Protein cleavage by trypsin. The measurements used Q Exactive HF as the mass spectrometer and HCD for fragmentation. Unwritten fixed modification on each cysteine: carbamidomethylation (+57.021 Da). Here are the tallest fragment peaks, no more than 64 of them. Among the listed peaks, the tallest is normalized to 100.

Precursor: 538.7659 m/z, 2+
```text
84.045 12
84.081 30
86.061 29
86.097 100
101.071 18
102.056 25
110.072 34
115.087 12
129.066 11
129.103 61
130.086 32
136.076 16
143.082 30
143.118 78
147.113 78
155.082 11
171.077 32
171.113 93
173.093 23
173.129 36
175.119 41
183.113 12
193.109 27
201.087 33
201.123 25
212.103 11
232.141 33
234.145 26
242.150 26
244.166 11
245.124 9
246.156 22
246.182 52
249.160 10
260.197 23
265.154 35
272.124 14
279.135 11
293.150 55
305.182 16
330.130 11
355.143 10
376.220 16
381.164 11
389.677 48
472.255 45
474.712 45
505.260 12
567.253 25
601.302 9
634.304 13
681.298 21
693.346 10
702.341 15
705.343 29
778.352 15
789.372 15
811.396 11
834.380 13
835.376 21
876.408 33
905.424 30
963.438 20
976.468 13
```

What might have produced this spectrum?
LSSSTEPEAR (firm)

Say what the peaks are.
| m/z | ion |
|---|---|
| 84.05 | E-H2O immonium |
| 86.10 | L/I immonium |
| 102.06 | E immonium |
| 173.13 | a2 |
| 175.12 | y1 |
| 183.11 | b2-H2O |
| 201.12 | b2 |
| 246.16 | y2 |
| 472.26 | y4 |
| 601.30 | y5 |
| 702.34 | b7 |
| 789.37 | y7 |
| 876.41 | y8 |
| 963.44 | y9 |
Another precursor seems to contribute: VAAEAEEAASK, 2+, precursor 538.27. Ions: y1 147.11, b2 171.11, y2 234.15, b3 242.15, y3 305.18, y4 376.22, y5 505.26, y6 634.30, y7 705.34, y8 834.38, y9 905.42